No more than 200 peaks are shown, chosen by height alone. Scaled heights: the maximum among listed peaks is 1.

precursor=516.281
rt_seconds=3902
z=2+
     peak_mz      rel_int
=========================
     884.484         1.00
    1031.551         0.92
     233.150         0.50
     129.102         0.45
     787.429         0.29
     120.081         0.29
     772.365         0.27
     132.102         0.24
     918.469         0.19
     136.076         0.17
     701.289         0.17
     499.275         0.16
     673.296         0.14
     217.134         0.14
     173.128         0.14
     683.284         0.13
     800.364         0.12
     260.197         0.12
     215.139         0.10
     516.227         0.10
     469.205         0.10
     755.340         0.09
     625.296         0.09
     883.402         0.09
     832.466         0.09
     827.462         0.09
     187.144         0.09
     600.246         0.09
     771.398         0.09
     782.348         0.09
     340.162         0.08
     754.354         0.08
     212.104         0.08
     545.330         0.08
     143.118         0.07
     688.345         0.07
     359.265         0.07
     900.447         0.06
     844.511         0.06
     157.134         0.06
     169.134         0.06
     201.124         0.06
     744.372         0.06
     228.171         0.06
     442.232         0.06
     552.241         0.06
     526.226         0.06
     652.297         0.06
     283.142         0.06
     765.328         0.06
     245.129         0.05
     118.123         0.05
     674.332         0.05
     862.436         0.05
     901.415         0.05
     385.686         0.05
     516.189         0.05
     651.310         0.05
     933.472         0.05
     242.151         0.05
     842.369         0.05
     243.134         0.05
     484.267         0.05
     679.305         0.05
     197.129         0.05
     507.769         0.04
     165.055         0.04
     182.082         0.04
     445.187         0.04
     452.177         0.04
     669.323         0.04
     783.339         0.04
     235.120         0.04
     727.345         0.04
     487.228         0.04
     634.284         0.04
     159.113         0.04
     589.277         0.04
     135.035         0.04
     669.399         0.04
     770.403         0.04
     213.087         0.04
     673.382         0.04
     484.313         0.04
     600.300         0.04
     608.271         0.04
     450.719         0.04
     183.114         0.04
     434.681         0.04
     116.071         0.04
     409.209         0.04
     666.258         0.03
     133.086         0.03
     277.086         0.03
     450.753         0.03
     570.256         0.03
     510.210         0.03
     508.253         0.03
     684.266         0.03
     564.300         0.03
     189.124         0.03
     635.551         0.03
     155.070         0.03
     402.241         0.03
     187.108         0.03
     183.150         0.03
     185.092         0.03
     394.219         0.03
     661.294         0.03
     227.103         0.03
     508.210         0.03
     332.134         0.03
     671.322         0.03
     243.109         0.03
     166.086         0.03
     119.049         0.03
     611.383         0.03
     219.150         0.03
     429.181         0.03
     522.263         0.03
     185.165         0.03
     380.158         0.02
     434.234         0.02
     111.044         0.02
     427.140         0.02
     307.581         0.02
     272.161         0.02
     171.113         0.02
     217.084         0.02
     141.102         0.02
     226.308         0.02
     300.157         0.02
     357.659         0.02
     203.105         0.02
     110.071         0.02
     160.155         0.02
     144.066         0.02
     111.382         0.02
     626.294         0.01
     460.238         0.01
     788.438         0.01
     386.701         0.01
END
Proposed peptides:
1) FPNQGEVKL (0.99)
Modified residues: none
Molecular formula: C47H74N12O14
Monoisotopic mass: 1030.5447 Da
Intensity explained: 40%
Bond coverage: 7 of 8
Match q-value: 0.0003
Protein: RWD domain-containing protein 2A (RWDD2A, Q9UIY3)
Protein positions: 23-31
Measured neutral mass: 1030.547 Da
Fragment ions:
884.48	y8
1031.55	precursor
787.43	y7
120.08	F immonium
772.37	b7
132.10	y1
673.30	b6
217.13	a2
260.20	y2
755.34	b7-NH3
625.30	internal PNQGEV
340.16	internal PNQ
754.35	b7-H2O
545.33	y5
359.27	y3
900.45	b8
744.37	a7
526.23	internal PNQGE
245.13	b2
507.77	precursor-NH3 2+
487.23	b4
770.40	y7-NH3
673.38	y6
394.22	y7 2+
434.23	y8-NH3 2+
626.29	internal PNQGEV 13C
788.44	y7 13C
Another precursor seems to contribute: MPANGETVTL, 2+, precursor 516.76. Ions: y2 233.15, b6 600.25, b7 701.29, b8 800.36, b9 901.42

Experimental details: organism=Homo sapiens. There was no protease digestion in this experiment. What were the spectra measured on? Orbitrap Ascend.